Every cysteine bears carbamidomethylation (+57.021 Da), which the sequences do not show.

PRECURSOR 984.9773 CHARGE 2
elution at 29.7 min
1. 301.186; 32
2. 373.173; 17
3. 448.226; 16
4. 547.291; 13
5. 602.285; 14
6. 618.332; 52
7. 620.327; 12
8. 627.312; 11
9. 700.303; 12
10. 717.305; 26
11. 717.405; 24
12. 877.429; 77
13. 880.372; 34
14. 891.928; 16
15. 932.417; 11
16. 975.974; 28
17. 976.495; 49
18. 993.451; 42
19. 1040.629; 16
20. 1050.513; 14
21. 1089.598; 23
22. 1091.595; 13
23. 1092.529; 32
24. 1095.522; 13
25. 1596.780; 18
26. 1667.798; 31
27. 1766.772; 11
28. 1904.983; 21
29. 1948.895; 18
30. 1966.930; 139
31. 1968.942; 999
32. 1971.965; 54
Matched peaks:
ion	m/z
y_3 +PGK	301.186
y_4 +M[Oxidation]	448.226
y_5 +V	547.291
y_6 +A	618.332
y_7 +V	717.405
y_8 +C	877.429
y_9 +V	976.495
y_10 +L	1089.598
y_14	1596.780
y_16^2 +GE	891.928
b_4	373.173
b_6 +TQ	602.285
b_7 +D	717.305
b_8 +Y	880.372
b_9 +L	993.451
b_10 +V	1092.529
parent-H2O^2	975.974
parent	1968.942
Proposed sequence: VSGETQDYLVCVAVM[Oxidation]PGK [99%]
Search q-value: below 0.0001 | Precursor neutral mass: 1967.940 Da

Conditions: Sample from Phytophthora nicotianae. Sample details: material: zoospore flagella membrane fraction; time: zoospore stage; medium: V8 liquid medium, then 2% water agar for 7 days, zoospores released in water; extract: membrane-enriched (Mem-PER), SDS-PAGE gel band in-gel tryptic digest. The digestion used trypsin. The data come from timsTOF Pro.